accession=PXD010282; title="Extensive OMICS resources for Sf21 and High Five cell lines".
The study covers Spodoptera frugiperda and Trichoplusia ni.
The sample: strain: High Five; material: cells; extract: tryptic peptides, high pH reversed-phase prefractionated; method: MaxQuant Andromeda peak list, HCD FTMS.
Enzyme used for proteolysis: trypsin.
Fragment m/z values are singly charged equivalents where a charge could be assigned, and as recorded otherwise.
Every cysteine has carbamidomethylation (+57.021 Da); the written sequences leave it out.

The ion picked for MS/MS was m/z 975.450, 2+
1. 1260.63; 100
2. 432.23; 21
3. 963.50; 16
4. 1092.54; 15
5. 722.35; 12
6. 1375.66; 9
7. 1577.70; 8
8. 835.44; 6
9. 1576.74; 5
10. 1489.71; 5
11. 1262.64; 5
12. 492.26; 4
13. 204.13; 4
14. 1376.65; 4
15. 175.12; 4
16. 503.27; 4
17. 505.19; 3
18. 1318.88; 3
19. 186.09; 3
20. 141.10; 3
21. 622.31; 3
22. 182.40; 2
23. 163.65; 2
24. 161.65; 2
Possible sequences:
- ANSTSNDPAEQLTEMSVR | very strong
Molecular formula: C77H128N24O33S
Protein match: Protein tramtrack, alpha isoform isoform X2 (LOC113492769, A0A7E5VD82)
Measured neutral mass: 1948.885 Da
Matched peaks: 1260.63 -> y11, 963.50 -> y8, 1092.54 -> y9, 722.35 -> y6, 1375.66 -> y12, 835.44 -> y7, 1576.74 -> y14, 1489.71 -> y13, 492.26 -> y4, 175.12 -> y1, 186.09 -> b2, 622.31 -> y11-17(2+)